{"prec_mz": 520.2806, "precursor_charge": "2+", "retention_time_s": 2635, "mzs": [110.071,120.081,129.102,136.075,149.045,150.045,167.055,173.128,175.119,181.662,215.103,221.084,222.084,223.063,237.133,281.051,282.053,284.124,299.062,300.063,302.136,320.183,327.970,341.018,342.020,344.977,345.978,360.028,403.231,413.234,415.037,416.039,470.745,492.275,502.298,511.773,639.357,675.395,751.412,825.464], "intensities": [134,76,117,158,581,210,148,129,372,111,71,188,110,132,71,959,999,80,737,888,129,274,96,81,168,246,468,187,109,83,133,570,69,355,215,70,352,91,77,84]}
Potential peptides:
1) VDSVHVLDR	near certain, 99%
Mods: none; Chemical formula: C44H74N14O15; Explained intensity: 20%; Bonds covered: 7 of 8; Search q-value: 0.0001; Protein match: Isoleucine--tRNA ligase (ileS, P9WFV3); Measured neutral mass: 1038.547 Da
Fragment ions: y1 at 175.119, y5 at 639.357, y5(2+) at 320.183, y4 at 502.298, imm(H) at 110.071, b3 at 302.136, y3 at 403.231, y7 at 825.464, y7(2+) at 413.234, b3-H2O at 284.124, b2 at 215.103, precursor-NH3(2+) at 511.773, y8(2+) at 470.745

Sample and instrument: The biological material was derived from Mycobacterium tuberculosis H37Rv. Proteins were subjected to digestion with trypsin. Acquisition instrument: Orbitrap Eclipse.